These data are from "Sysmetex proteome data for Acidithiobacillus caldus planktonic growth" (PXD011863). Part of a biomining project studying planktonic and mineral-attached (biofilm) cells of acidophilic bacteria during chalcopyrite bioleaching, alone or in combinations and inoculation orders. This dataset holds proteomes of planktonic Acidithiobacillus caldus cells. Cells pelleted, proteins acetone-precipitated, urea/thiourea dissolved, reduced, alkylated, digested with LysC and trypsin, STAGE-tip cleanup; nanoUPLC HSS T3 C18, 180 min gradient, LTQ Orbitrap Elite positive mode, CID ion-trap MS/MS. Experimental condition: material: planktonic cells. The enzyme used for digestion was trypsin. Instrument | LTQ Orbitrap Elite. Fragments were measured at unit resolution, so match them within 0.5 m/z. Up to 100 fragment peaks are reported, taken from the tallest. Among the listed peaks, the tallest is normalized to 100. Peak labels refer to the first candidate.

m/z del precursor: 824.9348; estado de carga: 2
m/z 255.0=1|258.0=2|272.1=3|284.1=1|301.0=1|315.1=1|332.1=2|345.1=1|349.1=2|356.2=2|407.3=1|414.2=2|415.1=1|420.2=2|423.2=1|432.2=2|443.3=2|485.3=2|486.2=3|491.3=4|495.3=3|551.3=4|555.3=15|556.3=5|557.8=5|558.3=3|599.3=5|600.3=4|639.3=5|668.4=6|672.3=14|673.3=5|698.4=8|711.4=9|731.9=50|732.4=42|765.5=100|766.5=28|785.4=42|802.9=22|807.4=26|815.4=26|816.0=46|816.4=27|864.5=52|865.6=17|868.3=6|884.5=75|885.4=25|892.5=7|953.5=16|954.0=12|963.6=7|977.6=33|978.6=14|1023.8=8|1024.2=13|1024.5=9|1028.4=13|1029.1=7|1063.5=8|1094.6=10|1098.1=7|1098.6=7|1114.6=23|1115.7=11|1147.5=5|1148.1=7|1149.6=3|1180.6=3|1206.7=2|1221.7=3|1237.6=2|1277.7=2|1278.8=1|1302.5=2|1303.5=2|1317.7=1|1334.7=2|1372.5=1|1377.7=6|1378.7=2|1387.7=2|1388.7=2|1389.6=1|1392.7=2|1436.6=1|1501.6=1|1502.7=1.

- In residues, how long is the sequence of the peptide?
  It contains 15 residues.

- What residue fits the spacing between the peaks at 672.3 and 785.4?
  For a gap of 113.1, the match is leucine or isoleucine (L/I), with residue mass 113.1.

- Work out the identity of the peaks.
  y2 272.1, b10++ 491.3, y4 555.3, y4 iso1 556.3, y9++ 557.8, y10++ 639.3, y5 668.4, b7 672.3, b7 iso1 673.3, y13++ 731.9, y6 765.5, y6 iso1 766.5, b8 785.4, p-H2O++ 816.0, y7 864.5, y7 iso1 865.6, b9 884.5, b9 iso1 885.4, a10 953.5, b10-H2O 963.6, y8 977.6, y8 iso1 978.6, b11 1094.6, y9 1114.6, y9 iso1 1115.7, y10 1277.7, y10 iso1 1278.8, b13 1377.7, b13 iso1 1378.7

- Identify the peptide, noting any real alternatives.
  ADGGAYHLVPLPWPR
Match probability: 99%
Competing matches: none found

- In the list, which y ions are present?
  y2, y4, y5, y6, y7, y8, y9, y10 and y13.

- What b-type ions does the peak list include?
  b7, b8, b9, b10, b11 and b13.

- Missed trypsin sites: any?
  Missed sites: 0.

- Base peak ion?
  m/z 765.5, ion y6, the last 6 residues (PLPWPR), charge 1+.